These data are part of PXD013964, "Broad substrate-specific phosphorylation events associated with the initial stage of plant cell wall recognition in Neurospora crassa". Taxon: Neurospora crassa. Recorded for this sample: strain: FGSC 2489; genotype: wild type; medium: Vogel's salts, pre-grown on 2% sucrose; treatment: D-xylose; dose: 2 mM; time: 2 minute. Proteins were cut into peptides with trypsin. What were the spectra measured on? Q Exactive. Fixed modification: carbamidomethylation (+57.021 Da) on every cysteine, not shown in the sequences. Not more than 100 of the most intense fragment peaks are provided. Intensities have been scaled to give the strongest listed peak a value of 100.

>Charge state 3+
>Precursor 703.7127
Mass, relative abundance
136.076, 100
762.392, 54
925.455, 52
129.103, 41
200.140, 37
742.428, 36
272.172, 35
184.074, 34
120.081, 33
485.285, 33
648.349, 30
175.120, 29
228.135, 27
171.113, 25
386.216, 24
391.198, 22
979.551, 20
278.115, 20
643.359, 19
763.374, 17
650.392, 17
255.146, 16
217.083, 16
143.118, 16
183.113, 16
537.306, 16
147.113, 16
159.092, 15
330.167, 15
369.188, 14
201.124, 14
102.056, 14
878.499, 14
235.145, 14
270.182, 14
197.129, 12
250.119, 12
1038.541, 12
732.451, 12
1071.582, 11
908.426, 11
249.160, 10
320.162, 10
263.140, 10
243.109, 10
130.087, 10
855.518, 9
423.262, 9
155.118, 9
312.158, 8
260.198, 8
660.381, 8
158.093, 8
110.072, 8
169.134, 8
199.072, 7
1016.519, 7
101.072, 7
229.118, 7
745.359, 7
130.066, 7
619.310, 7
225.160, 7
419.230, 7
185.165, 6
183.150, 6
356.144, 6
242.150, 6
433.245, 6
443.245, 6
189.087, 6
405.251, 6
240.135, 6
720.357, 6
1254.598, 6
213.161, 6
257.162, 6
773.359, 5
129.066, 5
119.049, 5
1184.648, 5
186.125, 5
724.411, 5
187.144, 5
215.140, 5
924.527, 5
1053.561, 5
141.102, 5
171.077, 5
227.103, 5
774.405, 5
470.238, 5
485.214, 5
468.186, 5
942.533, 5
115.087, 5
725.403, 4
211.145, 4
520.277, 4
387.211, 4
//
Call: KQWSLVISELYNYVNPR
P(correct): 99%
Calculated mass: 2108.1055 Da
Cleavages seen: 13 of 16
Protein match: Ribonucleoside-diphosphate reductase large chain (rnr-1, Q9UW15)
Protein positions: 92-108
Protein's organism: Neurospora crassa
Measured neutral mass: 2108.116 Da
Peak annotations:
| m/z | ion |
|---|---|
| 175.120 | y(1) |
| 272.172 | y(2) |
| 386.216 | y(3) |
| 485.285 | y(4) |
| 648.349 | y(5) |
| 762.392 | y(6) |
| 925.455 | y(7) |
| 1038.541 | y(8) |
| 257.162 | b(2) |
| 443.245 | b(3) |
| 643.359 | b(5) |
| 742.428 | b(6) |
| 855.518 | b(7) |
| 1071.582 | b(9) |
| 158.093 | y(1)-NH3 |
| 255.146 | y(2)-NH3 |
| 369.188 | y(3)-NH3 |
| 745.359 | y(6)-NH3 |
| 908.426 | y(7)-NH3 |
| 240.135 | b(2)-NH3 |
| 120.081 | b(2)-H2O++ |
| 724.411 | b(6)-H2O |
| 725.403 | b(6)-NH3 |
| 924.527 | b(8)-H2O |
| 183.113 | int. SL-H2O |
| 185.165 | int. LV-CO |
| 189.087 | int. SE-CO |
| 199.072 | int. SE-H2O |
| 201.124 | int. SL |
| 213.161 | int. LV |
| 217.083 | int. SE |
| 235.145 | int. YV-CO |
| 250.119 | int. YN-CO |
| 263.140 | int. YV |
| 278.115 | int. YN |
| 312.158 | int. ISE-H2O |
| 330.167 | int. ISE |
| 391.198 | int. LYN |
| 101.072 | immonium Q |
| 102.056 | immonium E |
| 136.076 | immonium Y |
| 159.092 | immonium W |